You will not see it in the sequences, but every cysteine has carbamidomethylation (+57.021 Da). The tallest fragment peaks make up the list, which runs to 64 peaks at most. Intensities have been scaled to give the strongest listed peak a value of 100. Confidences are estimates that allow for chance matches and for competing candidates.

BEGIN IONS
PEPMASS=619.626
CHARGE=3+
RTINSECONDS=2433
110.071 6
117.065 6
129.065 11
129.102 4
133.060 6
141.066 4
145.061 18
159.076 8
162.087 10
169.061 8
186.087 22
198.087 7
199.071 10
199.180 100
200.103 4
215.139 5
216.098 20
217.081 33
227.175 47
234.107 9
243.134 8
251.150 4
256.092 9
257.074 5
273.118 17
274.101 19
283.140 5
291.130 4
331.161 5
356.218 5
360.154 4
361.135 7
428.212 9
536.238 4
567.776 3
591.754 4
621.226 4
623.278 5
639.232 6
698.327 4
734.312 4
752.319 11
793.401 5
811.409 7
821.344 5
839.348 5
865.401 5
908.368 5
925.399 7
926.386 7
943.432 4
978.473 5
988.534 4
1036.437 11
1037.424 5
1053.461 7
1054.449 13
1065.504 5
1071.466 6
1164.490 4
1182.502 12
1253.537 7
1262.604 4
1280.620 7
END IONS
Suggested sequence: LLEGEDAHLSSQQASGQS (prob. 90%)
Modifications: none
Molecular formula: C75H121N23O32
Calculated mass: 1855.8548 Da
Matched intensity: 61%
Species: Homo sapiens
Neutral mass: 1855.856 Da
Peptide ends: one end was not made by the enzyme
Annotated peaks:
110.07	H immonium
117.07	internal SG-CO
141.07	internal AS-H2O
145.06	internal SG
159.08	internal AS
186.09	internal GQ
199.18	a2
200.10	internal QA
215.14	internal LE-CO
216.10	y2-H2O
217.08	y2-NH3
227.18	b2
234.11	y2
243.13	internal LE
251.15	internal HL
273.12	y3-H2O
274.10	y3-NH3
291.13	y3
356.22	b3
360.15	y4-H2O
361.14	y4-NH3
567.78	b11-H2O^2
865.40	b8
978.47	b9
1065.50	b10
1262.60	b12-H2O
1280.62	b12

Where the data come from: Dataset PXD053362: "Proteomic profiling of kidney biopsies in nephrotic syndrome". The sample is from Homo sapiens. Sample conditions: material: laser-microdissected kidney biopsy tissue (FFPE); clinical group: idiopathic nephrotic syndrome. Proteins were cut into peptides with trypsin. Recorded with HCD fragmentation (instrument: Orbitrap Exploris 480).